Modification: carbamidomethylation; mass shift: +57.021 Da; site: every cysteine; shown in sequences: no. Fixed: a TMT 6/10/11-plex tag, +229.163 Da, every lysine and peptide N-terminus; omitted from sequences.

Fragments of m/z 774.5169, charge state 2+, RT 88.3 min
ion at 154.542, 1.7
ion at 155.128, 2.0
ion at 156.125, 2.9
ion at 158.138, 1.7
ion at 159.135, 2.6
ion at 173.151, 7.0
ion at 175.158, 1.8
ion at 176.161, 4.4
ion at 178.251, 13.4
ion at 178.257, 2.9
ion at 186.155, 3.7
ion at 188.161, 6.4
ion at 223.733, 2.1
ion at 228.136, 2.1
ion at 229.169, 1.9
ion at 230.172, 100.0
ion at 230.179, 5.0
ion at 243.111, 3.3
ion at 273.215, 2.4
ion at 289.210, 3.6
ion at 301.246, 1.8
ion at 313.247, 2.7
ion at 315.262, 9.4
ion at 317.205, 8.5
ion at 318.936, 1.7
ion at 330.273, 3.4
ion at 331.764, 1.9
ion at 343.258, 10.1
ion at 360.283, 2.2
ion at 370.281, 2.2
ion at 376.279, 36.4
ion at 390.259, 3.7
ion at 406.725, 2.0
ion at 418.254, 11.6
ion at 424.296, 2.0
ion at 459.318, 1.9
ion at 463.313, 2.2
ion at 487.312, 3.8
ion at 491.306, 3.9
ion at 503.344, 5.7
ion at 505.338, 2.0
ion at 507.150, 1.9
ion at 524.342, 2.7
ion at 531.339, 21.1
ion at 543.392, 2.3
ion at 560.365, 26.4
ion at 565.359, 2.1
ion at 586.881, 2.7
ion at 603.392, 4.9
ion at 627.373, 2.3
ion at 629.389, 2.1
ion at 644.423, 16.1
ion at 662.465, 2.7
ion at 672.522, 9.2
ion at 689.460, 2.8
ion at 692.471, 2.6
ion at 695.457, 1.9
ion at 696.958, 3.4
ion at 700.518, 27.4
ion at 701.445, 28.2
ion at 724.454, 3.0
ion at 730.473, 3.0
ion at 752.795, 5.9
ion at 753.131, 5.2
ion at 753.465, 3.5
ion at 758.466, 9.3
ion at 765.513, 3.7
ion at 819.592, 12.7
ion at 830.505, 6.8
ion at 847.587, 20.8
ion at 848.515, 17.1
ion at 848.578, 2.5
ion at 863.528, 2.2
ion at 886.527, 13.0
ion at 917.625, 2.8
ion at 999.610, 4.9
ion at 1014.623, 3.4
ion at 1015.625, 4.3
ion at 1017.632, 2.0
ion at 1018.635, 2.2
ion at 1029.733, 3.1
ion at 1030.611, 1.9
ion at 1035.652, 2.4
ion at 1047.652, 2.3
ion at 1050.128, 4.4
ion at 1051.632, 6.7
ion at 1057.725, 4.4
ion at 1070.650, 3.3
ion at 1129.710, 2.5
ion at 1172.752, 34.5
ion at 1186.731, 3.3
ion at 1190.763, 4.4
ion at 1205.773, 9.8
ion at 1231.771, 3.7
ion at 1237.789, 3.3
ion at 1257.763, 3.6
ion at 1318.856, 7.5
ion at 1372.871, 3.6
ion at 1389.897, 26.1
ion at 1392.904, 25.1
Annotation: 376.279 [y1 +K] | 491.306 [y2 +D] | 701.445 [y4 +PI] | 848.515 [y5 +F] | 1205.773 [y6 +K] | 603.392 [y6(2+)] | 343.258 [b1 +I] | 700.518 [b2 +K] | 847.587 [b3 +F] | 1057.725 [b5 +PI] | 1172.752 [b6 +D] | 586.881 [b6(2+)] | 830.505 [y5-H2O] | 315.262 [a1] | 672.522 [a2] | 819.592 [a3] | 1029.733 [a5] | 765.513 [prec-H2O(2+)] | 230.172 [tag ion]
Best match: IKFPIDK
Match confidence: probable, 85%
Other contenders: nothing close
Chemical formula: C66[13C]12H129N12[15N]3O16 | Monoisotopic mass: 1547.0055 Da | Mass error: +8.9 ppm | Bond coverage: 5 of 6 | From protein: 4Fe-4S ferredoxin (Dhaf_0249, B8G0P8) | Organism: Desulfitobacterium hafniense | Observed mass: 1547.019 Da

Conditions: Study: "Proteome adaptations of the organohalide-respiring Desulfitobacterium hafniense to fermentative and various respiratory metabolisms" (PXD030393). Species sampled: Desulfitobacterium hafniense DCB-2. Sample conditions: strain: DCB-2; material: cells; extract: OFF-Gel peptide fraction; fraction: 11. Enzymatic digestion was performed using trypsin. Instrument: Orbitrap Fusion Lumos, HCD.